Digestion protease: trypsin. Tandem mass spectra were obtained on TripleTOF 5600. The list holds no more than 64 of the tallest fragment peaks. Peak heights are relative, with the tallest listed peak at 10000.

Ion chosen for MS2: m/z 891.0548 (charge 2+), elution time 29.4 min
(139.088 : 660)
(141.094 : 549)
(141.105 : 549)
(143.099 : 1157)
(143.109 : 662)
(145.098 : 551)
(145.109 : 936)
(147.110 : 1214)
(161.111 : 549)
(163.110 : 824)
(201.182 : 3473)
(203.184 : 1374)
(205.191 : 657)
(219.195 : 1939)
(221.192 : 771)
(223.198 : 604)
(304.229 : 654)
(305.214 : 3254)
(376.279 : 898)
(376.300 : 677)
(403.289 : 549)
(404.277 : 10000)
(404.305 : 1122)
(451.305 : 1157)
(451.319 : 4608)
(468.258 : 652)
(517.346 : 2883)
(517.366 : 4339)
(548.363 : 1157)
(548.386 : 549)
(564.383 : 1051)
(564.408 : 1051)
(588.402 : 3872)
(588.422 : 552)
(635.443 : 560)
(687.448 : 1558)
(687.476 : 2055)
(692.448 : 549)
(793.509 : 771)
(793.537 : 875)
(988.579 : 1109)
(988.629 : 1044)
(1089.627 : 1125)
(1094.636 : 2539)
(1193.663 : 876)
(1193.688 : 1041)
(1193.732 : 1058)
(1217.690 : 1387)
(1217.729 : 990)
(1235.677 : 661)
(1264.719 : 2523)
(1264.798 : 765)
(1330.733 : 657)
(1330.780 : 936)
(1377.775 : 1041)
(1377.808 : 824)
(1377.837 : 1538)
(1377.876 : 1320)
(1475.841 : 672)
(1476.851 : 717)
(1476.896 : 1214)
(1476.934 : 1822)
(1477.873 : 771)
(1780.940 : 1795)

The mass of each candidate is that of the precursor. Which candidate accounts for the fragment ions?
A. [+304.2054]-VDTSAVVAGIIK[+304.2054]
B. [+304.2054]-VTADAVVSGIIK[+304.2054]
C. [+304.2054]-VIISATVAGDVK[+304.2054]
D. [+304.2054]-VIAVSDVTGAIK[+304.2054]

D; [+304.2054]-VIAVSDVTGAIK[+304.2054].

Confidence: firm, 99%
Matched peaks: 451.319 -> y1+, 564.408 -> y2+, 635.443 -> y3+, 692.448 -> y4+, 793.509 -> y5+, 1094.636 -> y8+, 1193.688 -> y9+, 1264.719 -> y10+, 1377.837 -> y11+, 404.277 -> b1+, 517.366 -> b2+, 588.402 -> b3+, 687.476 -> b4+, 988.579 -> b7+, 1089.627 -> b8+, 1217.690 -> b10+, 1330.780 -> b11+, 376.279 -> a1+, 305.214 -> tag ion